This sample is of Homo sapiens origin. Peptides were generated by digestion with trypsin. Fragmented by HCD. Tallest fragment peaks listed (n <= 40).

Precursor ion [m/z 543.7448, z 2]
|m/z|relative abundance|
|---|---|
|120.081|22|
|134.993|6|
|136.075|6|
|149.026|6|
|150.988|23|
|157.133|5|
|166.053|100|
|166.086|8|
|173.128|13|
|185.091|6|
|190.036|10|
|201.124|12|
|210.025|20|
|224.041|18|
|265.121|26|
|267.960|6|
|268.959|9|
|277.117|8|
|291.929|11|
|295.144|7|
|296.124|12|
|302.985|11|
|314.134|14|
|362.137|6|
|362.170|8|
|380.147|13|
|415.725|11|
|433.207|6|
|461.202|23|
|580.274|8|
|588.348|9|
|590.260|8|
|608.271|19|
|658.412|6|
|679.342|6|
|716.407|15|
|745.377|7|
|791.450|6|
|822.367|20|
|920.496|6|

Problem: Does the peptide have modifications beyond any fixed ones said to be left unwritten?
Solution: Yes, this peptide has oxidation on M9.

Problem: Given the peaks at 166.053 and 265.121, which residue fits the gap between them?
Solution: Between the peaks lies a gap of 99.068, matching valine (V), for which the residue mass is 99.068.

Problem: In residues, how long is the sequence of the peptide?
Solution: 9 residues.

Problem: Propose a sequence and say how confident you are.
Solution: PSEFFVDVM[Oxidation] (99%)

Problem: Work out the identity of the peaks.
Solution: 120.081: imm(F), 166.053: y1, 185.091: b2, 201.124: y2-CH4SO, 265.121: y2, 277.117: internal EF, 295.144: internal FF, 296.124: b3-H2O, 314.134: b3, 362.137: y3-H2O, 362.170: internal FVD, 380.147: y3, 433.207: a4, 461.202: b4, 580.274: a5, 590.260: b5-H2O, 608.271: b5, 822.367: b7

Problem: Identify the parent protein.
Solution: Segment polarity protein dishevelled homolog DVL-3 (DVL3, Q92997), residues 708 to 716; number of other genes with the same peptide: 1.

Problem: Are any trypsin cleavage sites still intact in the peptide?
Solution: No site was missed.

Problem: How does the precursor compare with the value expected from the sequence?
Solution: That is an error of +1.0 ppm, since the calculated m/z is 543.7443.

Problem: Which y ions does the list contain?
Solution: y1, y2 and y3.